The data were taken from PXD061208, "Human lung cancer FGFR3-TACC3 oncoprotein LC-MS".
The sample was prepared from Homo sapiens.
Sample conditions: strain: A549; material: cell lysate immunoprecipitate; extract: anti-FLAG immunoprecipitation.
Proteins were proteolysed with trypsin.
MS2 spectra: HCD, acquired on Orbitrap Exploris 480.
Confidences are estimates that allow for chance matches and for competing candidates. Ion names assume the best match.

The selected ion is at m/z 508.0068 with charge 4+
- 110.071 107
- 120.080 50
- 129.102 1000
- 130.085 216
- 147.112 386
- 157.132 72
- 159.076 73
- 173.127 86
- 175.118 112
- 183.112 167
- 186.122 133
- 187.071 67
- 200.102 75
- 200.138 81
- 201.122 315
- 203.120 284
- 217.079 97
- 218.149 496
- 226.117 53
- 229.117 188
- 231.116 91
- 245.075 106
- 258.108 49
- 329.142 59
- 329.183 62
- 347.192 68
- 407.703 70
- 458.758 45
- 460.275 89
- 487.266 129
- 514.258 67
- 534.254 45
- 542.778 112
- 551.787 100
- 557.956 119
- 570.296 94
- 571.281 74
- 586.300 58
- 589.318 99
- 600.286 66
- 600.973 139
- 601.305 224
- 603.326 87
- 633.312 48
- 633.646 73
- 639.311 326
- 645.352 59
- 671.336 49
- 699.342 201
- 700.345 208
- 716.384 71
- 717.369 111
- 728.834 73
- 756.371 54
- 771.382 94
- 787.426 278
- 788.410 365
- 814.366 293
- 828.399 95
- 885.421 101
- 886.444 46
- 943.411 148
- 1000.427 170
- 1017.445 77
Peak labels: [(129.102, "y(1)-H2O"), (130.085, "y(1)-NH3"), (147.112, "y(1)"), (159.076, "internal EG-CO"), (186.122, "internal GK"), (187.071, "internal EG"), (200.102, "internal AQ"), (200.138, "y(2)-H2O"), (201.122, "a(2)"), (217.079, "internal DE-CO"), (218.149, "y(2)"), (229.117, "b(2)"), (245.075, "internal DE"), (258.108, "internal QE"), (329.142, "internal AQE"), (329.183, "y(3)-H2O"), (347.192, "y(3)"), (458.758, "y(8)^2"), (460.275, "y(4)"), (487.266, "y(9)^2"), (514.258, "internal DELR"), (542.778, "y(10)-H2O^2"), (551.787, "y(10)^2"), (557.956, "y(15)^3"), (589.318, "y(5)"), (600.973, "y(16)^3"), (601.305, "y(16)^3 isotope"), (639.311, "y(17)^3"), (700.345, "y(6)-NH3"), (717.369, "y(6)"), (771.382, "y(7)-NH3"), (788.410, "y(7)")]
Best match: LDELRGQDEGKAQELEAK (prob. 0.99)
PTMs: none; Monoisotopic mass: 2028.0124 Da; Error: -7.0 ppm; Share of listed intensity explained: 63%; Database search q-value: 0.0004; Measured neutral mass: 2027.998 Da